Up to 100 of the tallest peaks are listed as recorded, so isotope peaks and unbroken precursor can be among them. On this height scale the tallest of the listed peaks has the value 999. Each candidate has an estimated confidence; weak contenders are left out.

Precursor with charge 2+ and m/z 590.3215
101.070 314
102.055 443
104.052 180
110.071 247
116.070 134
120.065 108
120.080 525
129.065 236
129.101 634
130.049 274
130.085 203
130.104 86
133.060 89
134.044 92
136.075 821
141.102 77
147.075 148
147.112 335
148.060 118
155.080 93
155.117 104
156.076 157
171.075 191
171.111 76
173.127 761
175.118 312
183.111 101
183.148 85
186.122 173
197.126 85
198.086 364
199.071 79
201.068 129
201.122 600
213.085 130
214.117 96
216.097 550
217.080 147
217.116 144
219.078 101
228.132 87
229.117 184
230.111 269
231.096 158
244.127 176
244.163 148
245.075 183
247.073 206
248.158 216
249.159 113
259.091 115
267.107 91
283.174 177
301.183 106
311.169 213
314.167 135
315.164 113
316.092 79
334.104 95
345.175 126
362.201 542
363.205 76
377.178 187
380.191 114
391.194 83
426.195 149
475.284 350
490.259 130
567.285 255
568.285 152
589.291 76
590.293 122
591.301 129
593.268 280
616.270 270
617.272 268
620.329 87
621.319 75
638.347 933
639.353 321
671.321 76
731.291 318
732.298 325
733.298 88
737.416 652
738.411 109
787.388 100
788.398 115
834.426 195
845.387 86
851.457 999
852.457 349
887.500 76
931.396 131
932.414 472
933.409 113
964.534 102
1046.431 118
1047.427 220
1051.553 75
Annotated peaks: 147.112 (y1 +K), 248.158 (y2 +T), 362.201 (y3 +N), 475.284 (y4 +I), 638.347 (y5 +Y), 737.416 (y6 +V), 851.457 (y7 +N), 964.534 (y8 +L), 129.065 (b2 +GA), 216.097 (b3 +S), 129.101 (y1-H2O), 130.085 (y1-NH3), 345.175 (y3-NH3), 620.329 (y5-H2O), 621.319 (y5-NH3), 834.426 (y7-NH3), 198.086 (b3-H2O), 311.169 (b4-H2O), 426.195 (b5-NH3), 101.070 (a2), 315.164 (internal SLN), 377.178 (internal NVY), 391.194 (internal YIN), 490.259 (internal LNVY), 136.075 (imm Y), 130.104 (y1-H2O isotope), 363.205 (y3 isotope), 639.353 (y5 isotope), 852.457 (y7 isotope)
Top candidate: GASLNVYINTK
Reliability: high, 99%
Elemental formula: C52H86N14O17; Precursor mass error: -0.9 ppm; Matched intensity: 43%; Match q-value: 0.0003; Source protein: Cyclodeaminase/cyclohydrolase family protein (GXM18_01165, A0ABX6J2B3); Position in protein: 161-171
Looks chimeric with: MDSIDYYDR [z=2] - 175.118 (y1), 247.073 (b2), 334.104 (b3), 616.270 (y4), 731.291 (y5), 1046.431 (y8)

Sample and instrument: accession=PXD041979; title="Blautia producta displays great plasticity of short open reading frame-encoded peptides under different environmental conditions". The sample analysed here came from Blautia producta ATCC 27340 = DSM 2950. The sample: strain: DSM 2950; genome: CP039126; material: cells; time: exponential phase; medium: YCFA; extract: low-molecular-weight fraction, basic depletion (ACN/TEAB). The peptides come from proteins digested with trypsin. Precursors were fragmented using HCD.